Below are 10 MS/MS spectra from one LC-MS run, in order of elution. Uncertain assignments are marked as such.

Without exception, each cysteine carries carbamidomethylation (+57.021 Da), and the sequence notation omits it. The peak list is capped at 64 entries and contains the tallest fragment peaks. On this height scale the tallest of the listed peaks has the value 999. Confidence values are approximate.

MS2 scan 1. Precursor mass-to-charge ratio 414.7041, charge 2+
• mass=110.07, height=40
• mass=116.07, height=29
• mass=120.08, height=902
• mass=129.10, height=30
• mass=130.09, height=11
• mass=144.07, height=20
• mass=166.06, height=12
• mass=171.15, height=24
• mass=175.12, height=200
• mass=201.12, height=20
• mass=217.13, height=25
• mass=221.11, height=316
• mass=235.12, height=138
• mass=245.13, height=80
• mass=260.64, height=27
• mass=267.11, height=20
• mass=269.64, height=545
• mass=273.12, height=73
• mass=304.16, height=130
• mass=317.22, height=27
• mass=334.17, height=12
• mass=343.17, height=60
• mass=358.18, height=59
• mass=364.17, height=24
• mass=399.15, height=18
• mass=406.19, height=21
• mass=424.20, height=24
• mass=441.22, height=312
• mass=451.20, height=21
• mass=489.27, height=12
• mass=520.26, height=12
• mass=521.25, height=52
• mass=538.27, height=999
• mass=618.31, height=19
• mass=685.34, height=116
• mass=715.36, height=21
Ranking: {"(ac)-TFPHER": "99%"}
Fragment matches: H immonium (110.07) | a1 (116.07) | F immonium (120.08) | b1 (144.07) | y1 (175.12) | int FP-CO (217.13) | int PH (235.12) | int FP (245.13) | y4-H2O²⁺ (260.64) | int HE (267.11) | y4²⁺ (269.64) | b2-H2O (273.12) | y2 (304.16) | y5-H2O²⁺ (334.17) | y5²⁺ (343.17) | y3-NH3 (424.20) | y3 (441.22) | y4-H2O (520.26) | y4-NH3 (521.25) | y4 (538.27) | y5 (685.34)

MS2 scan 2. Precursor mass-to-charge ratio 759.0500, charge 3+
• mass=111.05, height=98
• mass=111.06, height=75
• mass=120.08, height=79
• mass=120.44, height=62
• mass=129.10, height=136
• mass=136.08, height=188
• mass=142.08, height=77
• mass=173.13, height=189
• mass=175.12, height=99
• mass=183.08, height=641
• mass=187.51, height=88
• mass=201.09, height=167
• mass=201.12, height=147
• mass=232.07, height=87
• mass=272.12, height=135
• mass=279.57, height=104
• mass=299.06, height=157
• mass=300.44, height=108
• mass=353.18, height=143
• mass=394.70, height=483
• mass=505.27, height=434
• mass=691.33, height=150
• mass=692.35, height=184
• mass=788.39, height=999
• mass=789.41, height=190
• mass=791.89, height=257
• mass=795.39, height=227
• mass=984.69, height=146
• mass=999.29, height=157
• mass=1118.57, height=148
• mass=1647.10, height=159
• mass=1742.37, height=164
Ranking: {"TVYSLQPPSALSGGQPADTQTR isolated at M+1": "90%"}
Fragment matches: Y immonium (136.08) | a2 (173.13) | y1 (175.12) | b2 (201.12) | int PPSA (353.18) | y7²⁺ (394.70) | y4 (505.27) | y6 (691.33) | b6 (692.35) | y7 (788.39) | b7 (789.41) | y16²⁺ (791.89)

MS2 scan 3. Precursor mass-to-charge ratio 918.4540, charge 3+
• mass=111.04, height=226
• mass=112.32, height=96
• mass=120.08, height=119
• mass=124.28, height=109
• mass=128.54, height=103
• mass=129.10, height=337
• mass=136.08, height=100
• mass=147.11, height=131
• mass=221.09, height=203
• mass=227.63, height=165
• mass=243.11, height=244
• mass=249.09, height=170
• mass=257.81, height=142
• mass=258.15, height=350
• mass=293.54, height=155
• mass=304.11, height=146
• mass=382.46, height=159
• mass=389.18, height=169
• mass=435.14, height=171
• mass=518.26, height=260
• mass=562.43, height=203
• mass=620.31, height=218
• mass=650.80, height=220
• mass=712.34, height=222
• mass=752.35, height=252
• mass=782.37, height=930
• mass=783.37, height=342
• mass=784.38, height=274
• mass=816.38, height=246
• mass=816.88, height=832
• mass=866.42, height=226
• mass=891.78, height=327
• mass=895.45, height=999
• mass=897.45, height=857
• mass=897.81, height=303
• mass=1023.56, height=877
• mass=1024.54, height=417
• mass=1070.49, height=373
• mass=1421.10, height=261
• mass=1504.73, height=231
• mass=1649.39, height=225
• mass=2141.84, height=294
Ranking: {"M(ox)TSFHRFFFTANQVKIYTNQEK": "90%"}
Fragment matches: F immonium (120.08) | y1-H2O (129.10) | Y immonium (136.08) | y1 (147.11) | a2 (221.09) | int NQ (243.11) | b2 (249.09) | y2-H2O (258.15) | y4 (518.26) | b10-H2O²⁺ (650.80) | b12²⁺ (752.35) | y6 (782.37) | b13²⁺ (816.38) | y7 (895.45) | y8 (1023.56) | b8 (1070.49)

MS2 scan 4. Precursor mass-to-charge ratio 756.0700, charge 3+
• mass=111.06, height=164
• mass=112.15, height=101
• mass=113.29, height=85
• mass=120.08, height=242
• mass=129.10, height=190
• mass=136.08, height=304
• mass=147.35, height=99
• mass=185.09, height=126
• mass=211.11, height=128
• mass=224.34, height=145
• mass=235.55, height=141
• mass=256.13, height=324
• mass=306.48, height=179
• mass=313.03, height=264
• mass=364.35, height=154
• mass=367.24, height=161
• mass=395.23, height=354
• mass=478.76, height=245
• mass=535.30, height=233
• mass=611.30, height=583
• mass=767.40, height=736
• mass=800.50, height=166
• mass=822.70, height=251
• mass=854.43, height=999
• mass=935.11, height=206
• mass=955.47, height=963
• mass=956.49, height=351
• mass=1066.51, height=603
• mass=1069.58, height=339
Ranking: {"KKESDLPSAILQTSGVSEFTK isolated at M+1": "90%"}
Fragment matches: F immonium (120.08) | b2²⁺ (129.10) | int PS (185.09) | int PSA (256.13) | y3 (395.23) | b9²⁺ (478.76) | b10²⁺ (535.30) | y5 (611.30) | y7 (767.40) | y8 (854.43) | y9 (955.47) | b9 (956.49) | y10-NH3 (1066.51) | b10 (1069.58)

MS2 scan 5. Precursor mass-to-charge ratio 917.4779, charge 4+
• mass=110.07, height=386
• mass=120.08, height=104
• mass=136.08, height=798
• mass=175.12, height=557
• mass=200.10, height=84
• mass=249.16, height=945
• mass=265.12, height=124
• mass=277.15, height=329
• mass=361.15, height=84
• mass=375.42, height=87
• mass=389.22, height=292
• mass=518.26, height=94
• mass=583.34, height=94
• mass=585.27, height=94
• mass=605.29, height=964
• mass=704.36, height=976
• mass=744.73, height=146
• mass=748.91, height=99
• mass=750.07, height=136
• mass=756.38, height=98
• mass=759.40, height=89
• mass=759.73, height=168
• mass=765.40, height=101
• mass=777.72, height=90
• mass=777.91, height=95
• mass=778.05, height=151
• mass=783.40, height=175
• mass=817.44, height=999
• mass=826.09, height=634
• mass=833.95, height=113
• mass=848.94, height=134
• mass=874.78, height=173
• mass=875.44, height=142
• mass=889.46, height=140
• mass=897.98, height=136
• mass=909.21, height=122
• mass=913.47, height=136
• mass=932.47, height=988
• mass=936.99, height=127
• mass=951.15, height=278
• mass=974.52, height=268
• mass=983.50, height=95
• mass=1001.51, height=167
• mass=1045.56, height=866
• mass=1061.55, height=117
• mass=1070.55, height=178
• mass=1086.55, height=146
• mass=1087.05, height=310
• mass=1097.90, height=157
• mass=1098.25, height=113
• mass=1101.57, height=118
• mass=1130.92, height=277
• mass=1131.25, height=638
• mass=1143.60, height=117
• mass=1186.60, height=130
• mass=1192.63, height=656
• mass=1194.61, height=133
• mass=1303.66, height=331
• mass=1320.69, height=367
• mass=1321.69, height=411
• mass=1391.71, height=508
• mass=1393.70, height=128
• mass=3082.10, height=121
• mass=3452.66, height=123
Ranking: {"IYTNQEKTRTFIGLEVTSGHAQFLDLVSEVDR": "90%"}
Fragment matches: H immonium (110.07) | F immonium (120.08) | Y immonium (136.08) | y1 (175.12) | int AQ (200.10) | a2 (249.16) | int YT (265.12) | b2 (277.15) | y3 (389.22) | y4 (518.26) | y5 (605.29) | y6 (704.36) | y13-NH3²⁺ (756.38) | b20³⁺ (759.40) | y7 (817.44) | b23³⁺ (874.78) | b15-NH3²⁺ (889.46) | b15²⁺ (897.98) | y8 (932.47) | y17²⁺ (936.99) | y18²⁺ (1001.51) | y9 (1045.56) | b19-NH3²⁺ (1061.55) | y20²⁺ (1086.55) | y20²⁺+i (1087.05) | y30³⁺ (1130.92) | y30³⁺+i (1131.25) | y10 (1192.63) | y11-NH3 (1303.66) | y11 (1320.69) | y11+i (1321.69) | y12 (1391.71)

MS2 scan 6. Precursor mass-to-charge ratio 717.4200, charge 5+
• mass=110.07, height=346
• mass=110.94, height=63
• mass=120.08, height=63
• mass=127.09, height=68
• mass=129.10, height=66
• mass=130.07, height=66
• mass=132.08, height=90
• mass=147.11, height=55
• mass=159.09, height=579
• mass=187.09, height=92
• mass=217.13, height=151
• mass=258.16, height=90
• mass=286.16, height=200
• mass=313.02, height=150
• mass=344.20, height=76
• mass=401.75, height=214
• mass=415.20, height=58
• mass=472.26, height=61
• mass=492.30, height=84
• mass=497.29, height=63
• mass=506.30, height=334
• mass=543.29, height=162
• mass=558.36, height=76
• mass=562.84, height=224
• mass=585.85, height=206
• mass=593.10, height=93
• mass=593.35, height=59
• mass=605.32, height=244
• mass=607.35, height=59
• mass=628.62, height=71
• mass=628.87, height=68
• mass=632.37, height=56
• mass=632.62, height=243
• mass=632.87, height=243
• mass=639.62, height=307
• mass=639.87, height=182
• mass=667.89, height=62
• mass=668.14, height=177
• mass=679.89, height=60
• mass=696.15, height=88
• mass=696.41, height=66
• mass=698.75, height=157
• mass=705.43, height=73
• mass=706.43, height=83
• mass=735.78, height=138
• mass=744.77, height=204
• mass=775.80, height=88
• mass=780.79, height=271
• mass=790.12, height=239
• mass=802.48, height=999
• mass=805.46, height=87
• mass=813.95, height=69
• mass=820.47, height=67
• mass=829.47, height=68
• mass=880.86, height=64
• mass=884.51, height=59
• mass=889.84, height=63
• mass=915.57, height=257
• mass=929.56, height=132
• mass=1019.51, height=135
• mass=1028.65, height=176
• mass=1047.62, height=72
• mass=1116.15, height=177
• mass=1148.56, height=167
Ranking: {"LVRMKVFHLSLSQSVVLRHHWILPFVQALK isolated at M+1": "65%", "LVRMKVFHLSLSQ(deam)SVVLRHHWILPFVQALK": "20%"}
The 1 Da shift has two readings: isotope or deamidation.
Fragment matches, assuming the first: H immonium (110.07) | F immonium (120.08) | y1-H2O (129.10) | y1 (147.11) | W immonium (159.09) | int PFV (344.20) | y7²⁺ (401.75) | int PFVQ (472.26) | b8-H2O²⁺ (497.29) | b8²⁺ (506.30) | int PFVQA (543.29) | y5 (558.36) | b9²⁺ (562.84) | y11-NH3²⁺ (667.89) | b18³⁺ (698.75) | y6 (705.43) | b20³⁺ (790.12) | y7 (802.48) | b14²⁺ (813.95) | b22³⁺ (889.84) | y8 (915.57) | y9 (1028.65) | b18²⁺ (1047.62) | b19²⁺ (1116.15)

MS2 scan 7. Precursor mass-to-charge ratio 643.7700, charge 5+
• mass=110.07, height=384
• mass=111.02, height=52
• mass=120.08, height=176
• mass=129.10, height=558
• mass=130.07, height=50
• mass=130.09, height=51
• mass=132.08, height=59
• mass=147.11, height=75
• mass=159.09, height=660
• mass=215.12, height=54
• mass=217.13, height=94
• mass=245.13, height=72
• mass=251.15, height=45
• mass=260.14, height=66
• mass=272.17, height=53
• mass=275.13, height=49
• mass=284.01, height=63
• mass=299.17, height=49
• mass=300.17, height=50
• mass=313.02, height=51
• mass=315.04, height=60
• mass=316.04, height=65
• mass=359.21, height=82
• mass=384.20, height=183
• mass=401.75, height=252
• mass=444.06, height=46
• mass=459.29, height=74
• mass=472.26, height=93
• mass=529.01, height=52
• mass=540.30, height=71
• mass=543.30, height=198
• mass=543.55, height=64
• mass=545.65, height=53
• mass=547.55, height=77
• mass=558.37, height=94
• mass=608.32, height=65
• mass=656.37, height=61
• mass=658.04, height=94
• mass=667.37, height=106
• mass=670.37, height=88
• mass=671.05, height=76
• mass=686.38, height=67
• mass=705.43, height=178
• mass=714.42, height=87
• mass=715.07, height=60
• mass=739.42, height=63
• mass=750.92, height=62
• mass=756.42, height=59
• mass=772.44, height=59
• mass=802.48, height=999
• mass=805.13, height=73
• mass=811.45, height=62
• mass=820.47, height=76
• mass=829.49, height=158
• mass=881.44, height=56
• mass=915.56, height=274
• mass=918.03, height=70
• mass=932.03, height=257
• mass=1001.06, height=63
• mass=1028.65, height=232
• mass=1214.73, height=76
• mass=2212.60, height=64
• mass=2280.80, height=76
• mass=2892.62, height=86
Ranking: {"MKVFHLSLSQSVVLRHHWILPFVQALK isolated at M+1": "80%", "MKVFHLSLSQ(deam)SVVLRHHWILPFVQALK": "10%"}
The 1 Da shift has two readings: isotope or deamidation.
Fragment matches, assuming the first: H immonium (110.07) | F immonium (120.08) | y1-H2O (129.10) | y1-NH3 (130.09) | y1 (147.11) | W immonium (159.09) | b5³⁺ (215.12) | b4-NH3²⁺ (245.13) | int HL (251.15) | b2 (260.14) | int HH (275.13) | int VQA (299.17) | int WI (300.17) | b3 (359.21) | int VFH (384.20) | y7²⁺ (401.75) | y4 (459.29) | int PFVQA (543.30) | y5 (558.37) | b17³⁺ (667.37) | b12-H2O²⁺ (670.37) | y6 (705.43) | b6 (756.42) | y7 (802.48) | y8 (915.56) | b16²⁺ (932.03) | y9 (1028.65) | y10 (1214.73)

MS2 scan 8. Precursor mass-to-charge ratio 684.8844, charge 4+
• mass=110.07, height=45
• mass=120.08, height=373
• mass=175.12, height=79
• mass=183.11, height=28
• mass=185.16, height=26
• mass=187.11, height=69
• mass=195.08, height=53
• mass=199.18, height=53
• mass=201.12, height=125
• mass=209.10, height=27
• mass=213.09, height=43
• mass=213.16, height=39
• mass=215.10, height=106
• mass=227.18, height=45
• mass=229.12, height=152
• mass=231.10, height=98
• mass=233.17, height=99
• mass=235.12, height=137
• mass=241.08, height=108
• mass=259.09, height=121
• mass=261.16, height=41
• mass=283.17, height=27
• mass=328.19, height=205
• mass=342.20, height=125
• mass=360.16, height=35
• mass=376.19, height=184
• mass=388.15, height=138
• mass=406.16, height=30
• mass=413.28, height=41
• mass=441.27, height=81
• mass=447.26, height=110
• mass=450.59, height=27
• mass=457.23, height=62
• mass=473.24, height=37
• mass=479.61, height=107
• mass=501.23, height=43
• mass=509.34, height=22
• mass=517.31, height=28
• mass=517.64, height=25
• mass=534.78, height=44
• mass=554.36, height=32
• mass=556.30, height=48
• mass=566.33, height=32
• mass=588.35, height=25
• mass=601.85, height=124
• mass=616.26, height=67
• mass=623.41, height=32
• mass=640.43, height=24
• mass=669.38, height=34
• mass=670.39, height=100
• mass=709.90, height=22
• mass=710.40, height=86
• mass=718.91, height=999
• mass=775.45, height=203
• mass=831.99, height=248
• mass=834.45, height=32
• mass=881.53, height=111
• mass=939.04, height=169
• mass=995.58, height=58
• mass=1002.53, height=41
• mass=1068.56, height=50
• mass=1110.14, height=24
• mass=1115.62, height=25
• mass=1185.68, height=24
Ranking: {"EEFLDLLDVLLPHAQTYVPRLVR": "99%"}
Fragment matches: H immonium (110.07) | F immonium (120.08) | y1 (175.12) | int VL-CO (185.16) | int DV-CO (187.11) | int LL-CO (199.18) | int LD-CO (201.12) | int HA (209.10) | int VL (213.16) | int DV (215.10) | int LL (227.18) | int LD (229.12) | a2 (231.10) | int FL-CO (233.17) | int PH (235.12) | b2-H2O (241.08) | b2 (259.09) | int FL (261.16) | int LDV (328.19) | int LDL (342.20) | int FLD (376.19) | b3-H2O (388.15) | b3 (406.16) | int LLDV (441.27) | y11³⁺ (447.26) | int DLLD (457.23) | y12³⁺ (479.61) | b4-H2O (501.23) | y9²⁺ (566.33) | y10²⁺ (601.85) | b5-H2O (616.26) | y5-NH3 (623.41) | y11²⁺ (670.39) | y12-H2O²⁺ (709.90) | y12-NH3²⁺ (710.40) | y12²⁺ (718.91) | y13²⁺ (775.45) | y14²⁺ (831.99) | y15²⁺ (881.53) | y16²⁺ (939.04) | y17²⁺ (995.58) | y10-NH3 (1185.68)

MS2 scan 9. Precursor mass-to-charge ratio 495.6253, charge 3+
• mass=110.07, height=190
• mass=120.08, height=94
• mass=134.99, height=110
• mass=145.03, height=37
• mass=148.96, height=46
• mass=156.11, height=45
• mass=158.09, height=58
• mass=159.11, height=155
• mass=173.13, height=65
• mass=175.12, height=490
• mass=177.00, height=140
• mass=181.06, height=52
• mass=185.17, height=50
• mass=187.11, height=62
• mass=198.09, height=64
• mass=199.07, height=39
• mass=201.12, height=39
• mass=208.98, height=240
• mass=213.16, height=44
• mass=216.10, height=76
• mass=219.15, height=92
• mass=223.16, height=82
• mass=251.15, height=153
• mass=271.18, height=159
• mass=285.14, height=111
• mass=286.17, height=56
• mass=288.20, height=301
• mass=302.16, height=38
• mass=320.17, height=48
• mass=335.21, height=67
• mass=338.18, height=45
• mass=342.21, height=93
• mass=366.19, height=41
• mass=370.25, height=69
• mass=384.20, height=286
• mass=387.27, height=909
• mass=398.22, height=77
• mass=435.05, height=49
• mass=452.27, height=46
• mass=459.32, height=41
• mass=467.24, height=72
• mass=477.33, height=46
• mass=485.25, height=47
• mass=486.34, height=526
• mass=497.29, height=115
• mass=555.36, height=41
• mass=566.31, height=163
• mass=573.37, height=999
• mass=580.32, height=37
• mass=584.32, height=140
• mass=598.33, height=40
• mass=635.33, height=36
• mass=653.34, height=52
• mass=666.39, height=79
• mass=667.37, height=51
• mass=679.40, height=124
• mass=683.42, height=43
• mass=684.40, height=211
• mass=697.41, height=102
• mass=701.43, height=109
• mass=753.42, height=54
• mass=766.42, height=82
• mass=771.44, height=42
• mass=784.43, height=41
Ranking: {"VFHLSLSQSVVLR": "99%"}
Fragment matches: H immonium (110.07) | F immonium (120.08) | y1-NH3 (158.09) | int SV-CO (159.11) | int LS-CO (173.13) | y1 (175.12) | int VL-CO (185.17) | int SV (187.11) | int SQ-H2O (198.09) | int LS (201.12) | int VL (213.16) | int SQ (216.10) | a2 (219.15) | int HL-CO (223.16) | int HL (251.15) | y2-NH3 (271.18) | int FH (285.14) | int SVV (286.17) | y2 (288.20) | int HLS-H2O (320.17) | int HLS (338.18) | y6-H2O²⁺ (342.21) | b3-H2O (366.19) | y3-NH3 (370.25) | b3 (384.20) | y3 (387.27) | int FHL (398.22) | int FHLS (485.25) | y4 (486.34) | b4 (497.29) | y5-H2O (555.36) | b5-H2O (566.31) | y5 (573.37) | b5 (584.32) | b6-H2O (679.40) | y6-H2O (683.42) | y6-NH3 (684.40) | b6 (697.41) | y6 (701.43) | b7-H2O (766.42) | y7-NH3 (771.44) | b7 (784.43)

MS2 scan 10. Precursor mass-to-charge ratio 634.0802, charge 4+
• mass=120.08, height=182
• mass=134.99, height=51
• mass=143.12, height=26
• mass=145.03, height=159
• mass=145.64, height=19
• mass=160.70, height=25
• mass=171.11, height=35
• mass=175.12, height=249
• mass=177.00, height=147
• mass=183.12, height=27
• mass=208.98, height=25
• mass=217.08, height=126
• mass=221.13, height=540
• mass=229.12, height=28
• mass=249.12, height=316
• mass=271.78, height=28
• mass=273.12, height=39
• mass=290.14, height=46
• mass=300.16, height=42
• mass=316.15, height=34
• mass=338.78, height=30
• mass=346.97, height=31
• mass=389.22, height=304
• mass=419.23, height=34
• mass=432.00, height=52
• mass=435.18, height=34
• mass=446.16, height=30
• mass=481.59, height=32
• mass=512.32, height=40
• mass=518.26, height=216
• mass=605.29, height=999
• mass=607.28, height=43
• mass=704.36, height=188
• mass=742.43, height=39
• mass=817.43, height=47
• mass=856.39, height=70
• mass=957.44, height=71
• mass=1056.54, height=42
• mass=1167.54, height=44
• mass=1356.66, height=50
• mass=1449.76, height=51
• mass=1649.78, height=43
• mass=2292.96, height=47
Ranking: {"TFIGLEVTSGHAQFLDLVSEVDR": "90%"}
Fragment matches: F immonium (120.08) | int IG-CO (143.12) | int IG (171.11) | y1 (175.12) | int SE (217.08) | a2 (221.13) | int EV (229.12) | b2 (249.12) | y2-NH3 (273.12) | y2 (290.14) | int GLE (300.16) | int VSE (316.15) | y3 (389.22) | b4 (419.23) | y4 (518.26) | y5 (605.29) | y6 (704.36) | b7-H2O (742.43) | y7 (817.43)

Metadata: The analysed material came from Homo sapiens. Peptides were generated by digestion with trypsin. Spectra were acquired by HCD fragmentation.